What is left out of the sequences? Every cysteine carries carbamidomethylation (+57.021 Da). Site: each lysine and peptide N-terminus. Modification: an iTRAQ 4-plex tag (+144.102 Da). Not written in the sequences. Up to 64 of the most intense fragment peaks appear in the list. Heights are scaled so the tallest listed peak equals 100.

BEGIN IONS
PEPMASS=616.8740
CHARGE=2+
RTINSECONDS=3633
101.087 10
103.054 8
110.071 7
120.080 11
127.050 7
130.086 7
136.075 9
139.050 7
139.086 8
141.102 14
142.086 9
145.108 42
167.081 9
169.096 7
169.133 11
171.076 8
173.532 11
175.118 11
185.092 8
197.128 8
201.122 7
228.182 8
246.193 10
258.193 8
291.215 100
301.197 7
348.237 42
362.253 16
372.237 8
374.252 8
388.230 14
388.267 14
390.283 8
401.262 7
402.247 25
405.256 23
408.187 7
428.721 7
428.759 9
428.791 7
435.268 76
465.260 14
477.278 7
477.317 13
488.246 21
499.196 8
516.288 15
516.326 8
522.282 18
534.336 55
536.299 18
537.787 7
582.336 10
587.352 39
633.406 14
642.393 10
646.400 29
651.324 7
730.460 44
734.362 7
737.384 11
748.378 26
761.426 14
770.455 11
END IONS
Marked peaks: 291.215 = y1, 145.108 = tag ion, 587.352 = b4, 646.400 = y4, 405.256 = y2, 516.288 = y3-NH3, 388.230 = y2-NH3, 761.426 = y5, 428.759 = y6-H2O++, 258.193 = b1
Match: LTLDIQNK
Chance of being right: 99%
PTMs: only the fixed ones
Elemental formula: C49[13C]6H97N13[15N]2O16
Calculated mass: 1231.7380 Da
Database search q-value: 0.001
Source protein: Apolipoprotein B-100 (APOB, P04114)
Residues: 1092-1099
Taxon: Homo sapiens
Measured neutral mass: 1231.733 Da

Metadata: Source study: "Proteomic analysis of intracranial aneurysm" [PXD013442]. The origin of the sample is Homo sapiens. Conditions of this sample: material: brain vessel tissue; groups in itraq mix: control and three intracranial aneurysm subgroups (pooled). The proteins underwent trypsin digestion. Instrument used: LTQ Orbitrap. Fragmentation used: HCD.